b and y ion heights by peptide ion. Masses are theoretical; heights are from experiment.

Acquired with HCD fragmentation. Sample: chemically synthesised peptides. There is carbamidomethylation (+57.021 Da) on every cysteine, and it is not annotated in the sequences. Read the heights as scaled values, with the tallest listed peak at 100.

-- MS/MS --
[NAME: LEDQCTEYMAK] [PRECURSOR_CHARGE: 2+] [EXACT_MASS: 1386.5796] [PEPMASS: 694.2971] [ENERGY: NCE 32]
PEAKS
147.113: 100% (y1); 243.134: 90% (b2); 1145.460: 60% (y9); 218.150: 55% (y2); 512.254: 52% (y4); 742.344: 43% (y6); 902.375: 42% (y7); 349.190: 34% (y3); 1274.503: 29% (y10); 641.296: 28% (y5)

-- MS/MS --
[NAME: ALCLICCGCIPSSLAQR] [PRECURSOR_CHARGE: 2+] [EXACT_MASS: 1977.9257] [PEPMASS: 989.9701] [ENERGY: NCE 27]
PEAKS
758.416: 100% (y7); 1408.613: 71% (y12); 345.159: 33% (b3); 458.243: 32% (b4); 1088.552: 25% (y10); 1521.697: 24% (y13); 1248.582: 23% (y11); 871.500: 13% (y8); 571.327: 13% (b5); 374.215: 11% (y3);
1031.530: 10% (y9); 1108.441: 10% (b9); 175.119: 8% (y1); 1634.781: 7% (y14); 1221.525: 5% (b10); 891.389: 5% (b7); 303.178: 5% (y2); 897.910: 5% (y15^2); 948.410: 5% (b8); 487.299: 3% (y4);
731.358: 3% (b6); 574.331: 3% (y5); 817.894: 3% (y14^2)

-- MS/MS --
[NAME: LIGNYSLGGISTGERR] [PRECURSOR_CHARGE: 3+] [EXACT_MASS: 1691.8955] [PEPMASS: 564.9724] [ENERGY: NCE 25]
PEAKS
733.871: 100% (y14^2); 790.413: 9% (y15^2); 227.175: 8% (b2); 566.807: 8% (y11^2); 648.335: 6% (b6); 648.339: 6% (y12^2); 705.360: 5% (y13^2); 705.364: 5% (y6); 466.749: 2% (y9^2); 523.291: 2% (y10^2);
284.197: 1% (b3); 398.240: 1% (b4); 561.303: 1% (b5); 331.220: 1% (y2); 166.114: 1% (y2^2)

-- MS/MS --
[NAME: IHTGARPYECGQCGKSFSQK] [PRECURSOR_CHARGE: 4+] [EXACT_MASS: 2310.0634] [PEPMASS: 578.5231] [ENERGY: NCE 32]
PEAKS
687.647: 100% (y18^3); 251.150: 63% (b2); 653.965: 22% (y17^3); 147.113: 17% (y1); 596.304: 17% (y5); 781.420: 11% (y7); 733.334: 10% (y19^3); 941.451: 8% (y8); 471.229: 7% (y8^2); 643.784: 6% (y11^2);
838.364: 6% (y14^2); 679.640: 5% (b18^3); 352.198: 5% (b3); 621.788: 5% (b11^2); 572.596: 4% (b15^3); 362.203: 4% (y3); 685.817: 4% (b12^2); 794.343: 3% (b14^2); 535.258: 3% (y9^2); 980.444: 3% (y17^2);
563.769: 2% (y10^2); 593.277: 2% (b10^2); 509.272: 2% (y4)

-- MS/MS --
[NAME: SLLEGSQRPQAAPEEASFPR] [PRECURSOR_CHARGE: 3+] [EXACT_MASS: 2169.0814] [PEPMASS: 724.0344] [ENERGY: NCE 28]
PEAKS
864.427: 100% (y16^2); 928.948: 82% (y17^2); 985.490: 63% (y18^2); 201.123: 44% (b2); 932.447: 29% (y8); 466.727: 24% (y8^2); 314.207: 17% (b3); 835.916: 12% (y15^2); 792.400: 9% (y14^2); 728.371: 7% (y13^2);
1238.649: 5% (b12); 577.309: 5% (y5); 443.250: 5% (b4); 871.463: 5% (b8); 584.309: 4% (b11^2); 506.272: 3% (y4); 835.394: 3% (y7); 650.320: 3% (y12^2); 502.246: 3% (y9^2); 797.397: 2% (b15^2);
619.828: 2% (b12^2)

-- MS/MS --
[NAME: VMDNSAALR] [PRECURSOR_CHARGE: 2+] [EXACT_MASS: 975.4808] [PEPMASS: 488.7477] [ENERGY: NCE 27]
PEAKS
746.379: 100% (y7); 877.420: 29% (y8); 231.116: 18% (b2); 631.352: 17% (y6); 517.309: 11% (y5); 439.213: 10% (y8^2); 430.277: 7% (y4); 175.119: 7% (y1); 346.143: 5% (b3); 359.240: 5% (y3);
288.203: 2% (y2)

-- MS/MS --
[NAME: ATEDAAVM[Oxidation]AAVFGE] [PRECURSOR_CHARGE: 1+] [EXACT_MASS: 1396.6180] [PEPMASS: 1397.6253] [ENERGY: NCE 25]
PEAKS
947.414: 100% (b10); 1046.482: 85% (b11); 876.377: 54% (b9); 805.340: 37% (b8); 658.304: 35% (b7); 1193.551: 29% (b12); 740.328: 28% (y7); 559.236: 17% (b6); 839.397: 9% (y8); 1250.572: 7% (b13);
593.293: 6% (y6); 488.199: 5% (b5); 451.219: 3% (y4); 352.150: 3% (y3); 910.434: 2% (y9); 417.162: 2% (b4); 522.256: 2% (y5); 981.471: 1% (y10)

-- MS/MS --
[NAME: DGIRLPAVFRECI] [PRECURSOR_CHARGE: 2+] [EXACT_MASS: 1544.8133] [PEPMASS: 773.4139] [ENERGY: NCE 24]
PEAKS
715.900: 100% (y12^2); 991.503: 3% (y8); 627.851: 2% (b11^2); 442.241: 1% (b4); 707.867: 1% (b12^2); 1104.587: 1% (y9); 822.483: 1% (b8); 555.325: 1% (b5); 563.330: 1% (b10^2); 724.345: 1% (y5);
292.133: 1% (y2); 132.102: 1% (y1); 286.140: 1% (b3)

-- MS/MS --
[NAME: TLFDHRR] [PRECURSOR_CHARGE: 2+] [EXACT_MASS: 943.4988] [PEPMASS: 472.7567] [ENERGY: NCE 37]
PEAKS
175.119: 100% (y1); 215.139: 34% (b2); 468.279: 21% (y3); 422.233: 16% (y6^2); 730.374: 12% (y5)